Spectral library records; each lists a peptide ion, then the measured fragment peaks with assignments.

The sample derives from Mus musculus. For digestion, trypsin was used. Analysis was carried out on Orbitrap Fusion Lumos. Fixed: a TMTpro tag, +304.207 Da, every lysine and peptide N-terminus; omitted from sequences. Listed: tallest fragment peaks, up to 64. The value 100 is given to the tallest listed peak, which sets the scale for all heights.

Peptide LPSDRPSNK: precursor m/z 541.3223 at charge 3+
[
* m=110.072 i=9
* m=175.119 i=12
* m=226.155 i=12
* m=230.170 i=24
* m=232.177 i=6
* m=254.149 i=3
* m=305.214 i=39 whole tag
* m=321.209 i=4
* m=323.225 i=6
* m=388.288 i=22
* m=390.303 i=22 a1
* m=414.196 i=4
* m=418.298 i=72 b1
* m=420.242 i=6
* m=423.262 i=4
* m=439.193 i=13
* m=441.218 i=48
* m=451.319 i=21 y1
* m=456.219 i=5 internal PSDR
* m=486.260 i=4
* m=523.280 i=9
* m=531.318 i=4
* m=548.372 i=16
* m=565.364 i=10 y2
* m=591.378 i=5
* m=594.325 i=6 y8-NH3^2+
* m=602.383 i=5 b3
* m=652.395 i=11 y3
* m=663.358 i=4
* m=717.408 i=25 b4
* m=730.911 i=48
* m=749.445 i=47 y4
* m=822.465 i=4
* m=856.488 i=12 b5-NH3
* m=860.514 i=4
* m=862.516 i=8
* m=873.511 i=20 b5
* m=905.549 i=30 y5
* m=1012.484 i=4
* m=1017.638 i=42
* m=1029.517 i=7
* m=1043.521 i=4
* m=1044.524 i=13
* m=1157.599 i=4
* m=1171.641 i=4 b8
* m=1189.650 i=31
* m=1204.659 i=48 y8
* m=1235.665 i=5
* m=1237.665 i=7
* m=1282.649 i=5
* m=1290.675 i=6
* m=1299.679 i=23
* m=1307.698 i=35
* m=1309.706 i=35
* m=1311.717 i=56
* m=1328.674 i=4
* m=1335.693 i=6
* m=1337.705 i=7
* m=1369.830 i=11
* m=1389.786 i=4
* m=1392.788 i=17
* m=1443.796 i=10
* m=1461.817 i=100
* m=1489.815 i=9
]
ID confidence: firm

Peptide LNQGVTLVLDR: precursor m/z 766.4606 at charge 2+
[
* m=110.071 i=5
* m=116.071 i=3
* m=120.081 i=4
* m=136.075 i=6
* m=158.092 i=4 y1-NH3
* m=175.119 i=74 y1
* m=178.307 i=5
* m=187.145 i=3 internal TL-CO
* m=215.138 i=3 internal TL
* m=230.170 i=21
* m=233.180 i=8
* m=243.109 i=4 internal NQ
* m=248.194 i=3
* m=273.119 i=5 y2-NH3
* m=290.146 i=7 y2
* m=300.130 i=3 internal NQG
* m=305.214 i=19 whole tag
* m=323.226 i=5
* m=359.215 i=6
* m=362.236 i=5
* m=386.204 i=6 y3-NH3
* m=390.303 i=12 a1
* m=399.200 i=4 internal NQGV
* m=403.229 i=6 y3
* m=408.750 i=4
* m=418.299 i=24 b1
* m=451.320 i=16
* m=502.297 i=5 y4
* m=506.808 i=6
* m=532.341 i=11 b2
* m=552.368 i=3
* m=609.389 i=5
* m=660.400 i=8 b3
* m=677.344 i=6
* m=716.428 i=11 y6
* m=757.458 i=5 prec-H2O^2+
* m=788.498 i=5 a5
* m=815.499 i=3 y7
* m=816.490 i=13 b5
* m=854.509 i=5 y8-H2O
* m=872.518 i=17 y8
* m=899.528 i=19 b6-H2O
* m=917.538 i=17 b6
* m=924.445 i=4
* m=942.452 i=3
* m=983.552 i=4 y9-NH3
* m=1000.576 i=8 y9
* m=1013.607 i=3
* m=1030.621 i=6 b7
* m=1097.593 i=6 y10-NH3
* m=1114.621 i=35 y10
* m=1129.689 i=7 b8
* m=1197.664 i=6
* m=1200.676 i=4
* m=1227.708 i=8
* m=1284.727 i=3
* m=1299.740 i=4
* m=1302.750 i=13
* m=1353.759 i=11
* m=1357.788 i=17 b10
* m=1370.776 i=47
* m=1371.775 i=100
* m=1399.780 i=3
* m=1514.891 i=17
]
ID confidence: firm

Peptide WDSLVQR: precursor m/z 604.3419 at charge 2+
[
* m=110.071 i=35
* m=112.087 i=4 R-NH3 immonium
* m=116.071 i=5
* m=122.009 i=5
* m=158.092 i=8 y1-NH3
* m=174.055 i=8
* m=175.119 i=49 y1
* m=195.087 i=5
* m=228.134 i=5
* m=230.170 i=15
* m=233.180 i=7
* m=268.140 i=6
* m=286.151 i=13 y2-NH3
* m=288.203 i=9
* m=303.177 i=6 y2
* m=305.214 i=10 whole tag
* m=373.183 i=5
* m=385.220 i=5 y3-NH3
* m=390.210 i=13
* m=406.262 i=3
* m=418.299 i=6
* m=434.257 i=15
* m=451.283 i=13
* m=451.320 i=7
* m=463.299 i=4 a1
* m=491.294 i=7 b1
* m=503.294 i=8
* m=515.331 i=4 y4
* m=531.381 i=5
* m=543.288 i=4
* m=547.341 i=8
* m=560.315 i=47
* m=602.362 i=93 y5
* m=606.320 i=29 b2
* m=624.329 i=6
* m=652.326 i=31
* m=675.342 i=4 b3-H2O
* m=678.448 i=3
* m=693.353 i=25 b3
* m=697.374 i=29
* m=700.363 i=4 y6-NH3
* m=717.389 i=7 y6
* m=737.415 i=5
* m=765.410 i=13
* m=768.410 i=9
* m=778.441 i=8 a4
* m=788.428 i=5 b4-H2O
* m=800.463 i=5
* m=806.436 i=27 b4
* m=894.452 i=18
* m=903.472 i=5
* m=905.504 i=17 b5
* m=917.407 i=10
* m=975.502 i=6
* m=978.514 i=10
* m=1029.516 i=16
* m=1043.450 i=9
* m=1046.445 i=6
* m=1046.541 i=43
* m=1047.540 i=100
* m=1048.681 i=3
* m=1075.533 i=7
* m=1114.484 i=8
* m=1159.537 i=4
]
ID confidence: firm

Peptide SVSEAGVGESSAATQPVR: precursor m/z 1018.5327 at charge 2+
[
* m=149.205 i=18
* m=149.226 i=20
* m=174.911 i=8
* m=175.118 i=40 y1
* m=197.128 i=11 internal PV
* m=230.169 i=35
* m=233.180 i=13
* m=278.791 i=7
* m=302.305 i=8
* m=305.214 i=38 whole tag
* m=354.212 i=42 y3-NH3
* m=364.250 i=16 a1
* m=367.197 i=8
* m=371.239 i=31 y3
* m=374.235 i=9
* m=379.048 i=7
* m=392.245 i=89 b1
* m=445.307 i=8
* m=451.318 i=42
* m=463.321 i=17 a2
* m=467.762 i=9
* m=473.301 i=9 b2-H2O
* m=491.313 i=46 b2
* m=499.297 i=10 y4
* m=578.346 i=20 b3
* m=580.360 i=25
* m=580.520 i=8
* m=600.345 i=11 y5
* m=629.813 i=9
* m=651.399 i=25
* m=671.382 i=14 y6
* m=679.391 i=10 a4
* m=707.386 i=50 b4
* m=742.415 i=17 y7
* m=778.425 i=34 b5
* m=789.430 i=8
* m=835.445 i=55 b6
* m=836.524 i=10
* m=916.480 i=72 y9
* m=934.514 i=41 b7
* m=941.966 i=8
* m=954.498 i=27
* m=991.526 i=8 b8
* m=1000.578 i=20
* m=1045.524 i=15 y10
* m=1102.545 i=49 y11
* m=1120.580 i=9 b9
* m=1201.603 i=18 y12
* m=1258.636 i=71 y13
* m=1329.670 i=100 y14
* m=1365.680 i=14 b12
* m=1436.719 i=10 b13
* m=1458.708 i=26 y15
* m=1545.743 i=84 y16
* m=1644.810 i=33 y17
* m=1731.851 i=14
* m=1803.879 i=11
* m=1806.892 i=22
* m=1845.887 i=9
* m=1856.892 i=13
* m=1857.899 i=29
* m=1874.912 i=79
* m=1878.920 i=84
* m=2018.034 i=19
]
ID confidence: firm

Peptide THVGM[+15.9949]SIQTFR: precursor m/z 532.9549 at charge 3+
[
* m=110.071 i=26 H immonium
* m=111.055 i=2
* m=111.073 i=1 H immonium M+1
* m=120.080 i=3 F immonium
* m=124.039 i=1
* m=157.097 i=2 internal VG
* m=173.128 i=1
* m=175.119 i=11 y1
* m=205.064 i=2 internal GM[+15.9949]
* m=209.139 i=2 internal HV-CO
* m=230.170 i=2
* m=237.134 i=2 internal HV
* m=257.665 i=1
* m=271.663 i=1
* m=305.161 i=3 y2-NH3
* m=305.214 i=4 whole tag
* m=322.241 i=1
* m=362.236 i=5
* m=362.272 i=1
* m=378.267 i=4 a1
* m=388.252 i=8
* m=405.278 i=2
* m=406.209 i=3 y3-NH3
* m=406.262 i=40 b1
* m=451.319 i=2
* m=453.247 i=2
* m=471.299 i=5
* m=497.315 i=4
* m=499.295 i=9
* m=515.326 i=61 a2
* m=516.257 i=1
* m=525.310 i=12 b2-H2O
* m=542.319 i=2
* m=543.321 i=100 b2
* m=551.293 i=19 y4
* m=614.394 i=15 a3
* m=619.320 i=2
* m=642.389 i=10 b3
* m=664.378 i=13 y5
* m=699.411 i=18 b4
* m=733.399 i=2 y6-H2O
* m=751.409 i=27 y6
* m=759.378 i=4
* m=782.448 i=5 b5-CH4SO
* m=834.447 i=14 y7-CH4SO
* m=845.463 i=7
* m=847.441 i=3
* m=851.470 i=5
* m=864.443 i=3
* m=873.458 i=3
* m=891.468 i=83 y8-CH4SO
* m=898.444 i=3 y7
* m=915.467 i=6 b6-H2O
* m=933.479 i=3 b6
* m=937.456 i=2 y8-H2O
* m=940.443 i=2
* m=955.467 i=15 y8
* m=990.536 i=18 y9-CH4SO
* m=1018.567 i=2
* m=1028.551 i=2 b7-H2O
* m=1054.535 i=3 y9
* m=1127.595 i=5 y10-CH4SO
* m=1191.595 i=1 y10
* m=1532.851 i=5
]
ID confidence: firm